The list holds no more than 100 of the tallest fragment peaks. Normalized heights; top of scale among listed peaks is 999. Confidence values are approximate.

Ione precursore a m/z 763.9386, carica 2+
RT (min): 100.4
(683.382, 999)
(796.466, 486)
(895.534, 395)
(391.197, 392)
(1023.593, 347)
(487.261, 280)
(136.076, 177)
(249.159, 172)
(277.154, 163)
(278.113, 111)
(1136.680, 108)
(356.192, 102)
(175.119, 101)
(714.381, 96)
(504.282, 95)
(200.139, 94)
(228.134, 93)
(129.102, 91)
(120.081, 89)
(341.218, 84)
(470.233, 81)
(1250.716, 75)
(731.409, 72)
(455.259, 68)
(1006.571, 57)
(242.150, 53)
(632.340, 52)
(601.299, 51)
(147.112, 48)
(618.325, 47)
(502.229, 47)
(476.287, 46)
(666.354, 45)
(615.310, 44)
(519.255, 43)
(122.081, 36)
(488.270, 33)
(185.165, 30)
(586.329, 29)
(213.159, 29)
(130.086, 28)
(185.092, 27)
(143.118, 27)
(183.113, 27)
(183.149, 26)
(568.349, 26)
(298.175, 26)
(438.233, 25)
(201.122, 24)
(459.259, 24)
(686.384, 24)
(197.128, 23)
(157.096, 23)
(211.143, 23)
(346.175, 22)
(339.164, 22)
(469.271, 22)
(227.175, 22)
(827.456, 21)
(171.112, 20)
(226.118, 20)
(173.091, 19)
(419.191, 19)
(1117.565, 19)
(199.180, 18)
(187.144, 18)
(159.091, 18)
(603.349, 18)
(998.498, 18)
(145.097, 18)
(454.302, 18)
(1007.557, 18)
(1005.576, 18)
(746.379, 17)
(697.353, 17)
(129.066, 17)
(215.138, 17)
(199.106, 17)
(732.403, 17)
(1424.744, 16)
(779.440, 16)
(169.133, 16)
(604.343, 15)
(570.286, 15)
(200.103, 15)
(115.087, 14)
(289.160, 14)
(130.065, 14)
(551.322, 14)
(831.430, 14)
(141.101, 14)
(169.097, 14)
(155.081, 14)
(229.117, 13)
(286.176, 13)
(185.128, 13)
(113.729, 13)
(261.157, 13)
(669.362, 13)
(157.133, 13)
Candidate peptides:
#1 IYNLQVIPVPTNR (65%)
#2 IYNLQVLPVPTNR (35%)
Leucine and isoleucine cannot be told apart here.
Precursor neutral mass: 1525.863 Da
Peak assignments, assuming the first: 175.119 -> y1, 289.160 -> y2, 487.261 -> y4, 586.329 -> y5, 683.382 -> y6, 796.466 -> y7, 895.534 -> y8, 1023.593 -> y9, 1136.680 -> y10, 1250.716 -> y11, 277.154 -> b2, 391.197 -> b3, 504.282 -> b4, 632.340 -> b5, 731.409 -> b6, 470.233 -> y4-NH3, 666.354 -> y6-NH3, 779.440 -> y7-NH3, 1005.576 -> y9-H2O, 1006.571 -> y9-NH3, 615.310 -> b5-NH3, 714.381 -> b6-NH3, 249.159 -> a2, 476.287 -> a4, 604.343 -> a5, 169.133 -> internal PV-CO, 171.112 -> internal PT-CO, 183.149 -> internal IP-CO, 185.165 -> internal VI-CO, 197.128 -> internal PV, 199.106 -> internal PT, 200.139 -> internal NL-CO, 211.143 -> internal IP, 213.159 -> internal VI, 228.134 -> internal NL, 242.150 -> internal LQ, 278.113 -> internal YN, 298.175 -> internal VPT, 341.218 -> internal LQV, 356.192 -> internal NLQ, 454.302 -> internal LQVI, 455.259 -> internal NLQV, 519.255 -> internal YNLQ, 136.076 -> imm. Y

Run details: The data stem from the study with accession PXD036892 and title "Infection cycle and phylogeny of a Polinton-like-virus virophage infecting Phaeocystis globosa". The sample: method: Q Exactive HF. Protein cleavage by trypsin. Dissociation method: HCD.